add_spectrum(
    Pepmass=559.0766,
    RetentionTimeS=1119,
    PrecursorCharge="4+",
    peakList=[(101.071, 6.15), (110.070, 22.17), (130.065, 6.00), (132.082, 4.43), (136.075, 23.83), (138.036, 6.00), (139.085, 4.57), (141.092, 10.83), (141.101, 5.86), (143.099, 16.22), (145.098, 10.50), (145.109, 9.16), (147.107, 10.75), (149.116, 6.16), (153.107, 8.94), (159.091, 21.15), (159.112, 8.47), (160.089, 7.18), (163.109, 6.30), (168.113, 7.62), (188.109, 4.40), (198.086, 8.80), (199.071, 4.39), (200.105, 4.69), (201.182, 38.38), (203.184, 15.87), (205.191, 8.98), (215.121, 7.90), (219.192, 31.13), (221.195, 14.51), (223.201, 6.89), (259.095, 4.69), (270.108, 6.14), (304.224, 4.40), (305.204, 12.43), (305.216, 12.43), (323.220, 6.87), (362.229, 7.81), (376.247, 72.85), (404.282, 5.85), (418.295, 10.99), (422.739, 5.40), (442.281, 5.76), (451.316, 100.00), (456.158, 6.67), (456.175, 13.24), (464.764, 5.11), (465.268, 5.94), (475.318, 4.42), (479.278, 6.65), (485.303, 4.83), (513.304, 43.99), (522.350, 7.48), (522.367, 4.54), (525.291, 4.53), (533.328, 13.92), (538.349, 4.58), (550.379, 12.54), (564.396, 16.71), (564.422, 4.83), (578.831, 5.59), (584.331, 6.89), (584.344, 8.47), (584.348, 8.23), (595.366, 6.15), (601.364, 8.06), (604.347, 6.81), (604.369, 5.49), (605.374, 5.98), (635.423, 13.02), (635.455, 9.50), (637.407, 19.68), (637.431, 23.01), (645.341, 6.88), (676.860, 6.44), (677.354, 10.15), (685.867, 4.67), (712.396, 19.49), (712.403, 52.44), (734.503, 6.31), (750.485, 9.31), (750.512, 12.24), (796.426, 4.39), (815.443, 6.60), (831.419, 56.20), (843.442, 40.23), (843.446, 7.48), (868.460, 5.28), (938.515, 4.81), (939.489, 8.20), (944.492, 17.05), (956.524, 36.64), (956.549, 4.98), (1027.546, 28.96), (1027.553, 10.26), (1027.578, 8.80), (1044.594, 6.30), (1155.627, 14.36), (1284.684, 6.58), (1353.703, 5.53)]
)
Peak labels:
451.316 y1 +K[+304.2054]
550.379 y2 +V
637.407 y3 +S
750.512 y4 +I
465.268 y14++++
376.247 b1 +[+304.2054]-A
513.304 b2 +H
584.344 b3 +A
712.403 b4 +Q
843.446 b5 +M
956.524 b6 +L
1027.578 b7 +A
1155.627 b8 +Q
685.867 b10++ +QS
595.366 y8-NH3++
938.515 b6-H2O
939.489 b6-NH3
1353.703 b10-NH3
676.860 b10-H2O++
677.354 b10-NH3++
815.443 a5
101.071 immonium Q
110.070 immonium H
Assignment: [+304.2054]-AHAQMLAQQSLISVK[+304.2054] (high)
Modified residues: an iTRAQ 8-plex tag on the N-terminus and an iTRAQ 8-plex tag on K15
Precursor mass error: -4.5 ppm
Share of listed intensity explained: 37%
Backbone bonds with an ion: 13 of 14
Taxon: Arachis hypogaea

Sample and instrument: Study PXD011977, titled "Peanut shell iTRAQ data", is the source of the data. Sample source (organism): Arachis hypogaea. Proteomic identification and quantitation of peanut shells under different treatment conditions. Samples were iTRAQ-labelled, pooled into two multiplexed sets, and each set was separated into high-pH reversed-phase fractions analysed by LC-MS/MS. Sample conditions: run type: fraction series; material: shell; extract: high-pH reversed-phase peptide fraction; itraq channels: mixed treatment conditions. Digestion: trypsin. The experiment used TripleTOF 5600 as its mass spectrometer.